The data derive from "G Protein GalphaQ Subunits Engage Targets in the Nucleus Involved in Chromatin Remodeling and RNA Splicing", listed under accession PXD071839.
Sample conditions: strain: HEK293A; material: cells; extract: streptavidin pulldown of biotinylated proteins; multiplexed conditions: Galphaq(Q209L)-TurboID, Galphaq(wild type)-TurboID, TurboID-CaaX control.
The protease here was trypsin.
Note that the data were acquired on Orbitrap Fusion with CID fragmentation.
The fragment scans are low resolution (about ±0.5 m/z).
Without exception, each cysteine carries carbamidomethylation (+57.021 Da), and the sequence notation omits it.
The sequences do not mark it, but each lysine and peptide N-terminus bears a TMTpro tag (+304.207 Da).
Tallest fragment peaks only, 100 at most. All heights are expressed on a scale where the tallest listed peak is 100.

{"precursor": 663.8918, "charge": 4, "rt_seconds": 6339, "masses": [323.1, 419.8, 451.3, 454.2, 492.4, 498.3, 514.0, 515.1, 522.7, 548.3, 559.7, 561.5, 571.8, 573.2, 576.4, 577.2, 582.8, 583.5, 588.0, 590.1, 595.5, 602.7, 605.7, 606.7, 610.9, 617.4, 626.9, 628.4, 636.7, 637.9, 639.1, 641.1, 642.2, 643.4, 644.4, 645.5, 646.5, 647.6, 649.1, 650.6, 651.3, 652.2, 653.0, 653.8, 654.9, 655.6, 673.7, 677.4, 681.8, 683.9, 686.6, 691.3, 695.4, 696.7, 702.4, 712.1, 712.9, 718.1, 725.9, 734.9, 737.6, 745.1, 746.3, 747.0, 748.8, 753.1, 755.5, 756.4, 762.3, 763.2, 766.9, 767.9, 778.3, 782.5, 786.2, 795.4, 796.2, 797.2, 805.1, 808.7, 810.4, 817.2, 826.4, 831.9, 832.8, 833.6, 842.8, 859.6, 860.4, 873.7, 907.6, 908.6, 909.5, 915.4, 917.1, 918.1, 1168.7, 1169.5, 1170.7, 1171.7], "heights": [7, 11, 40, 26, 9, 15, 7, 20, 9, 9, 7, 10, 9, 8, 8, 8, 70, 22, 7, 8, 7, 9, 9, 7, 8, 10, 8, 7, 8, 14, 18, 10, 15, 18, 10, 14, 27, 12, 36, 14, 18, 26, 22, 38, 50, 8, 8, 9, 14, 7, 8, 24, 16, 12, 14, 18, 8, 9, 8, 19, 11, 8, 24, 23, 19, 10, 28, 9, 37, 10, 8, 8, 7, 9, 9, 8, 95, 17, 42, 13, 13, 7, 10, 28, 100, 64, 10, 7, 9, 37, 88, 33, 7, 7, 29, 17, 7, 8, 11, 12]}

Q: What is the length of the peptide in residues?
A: Residues: 16.

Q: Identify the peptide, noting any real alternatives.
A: KTPSVSLTSVHPDLMK
Estimated confidence: 99%

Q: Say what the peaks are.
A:
451.3,y1
695.4,y3
810.4,y4
907.6,y5
859.6,y13^2
737.6,b1
561.5,b5^2
712.1,b8^2
755.5,b9^2
805.1,b10^2
873.7,b11^2
653.8,b13^3
796.2,b10-H2O^2
582.8,b11^3 or y2
908.6,y5 isotope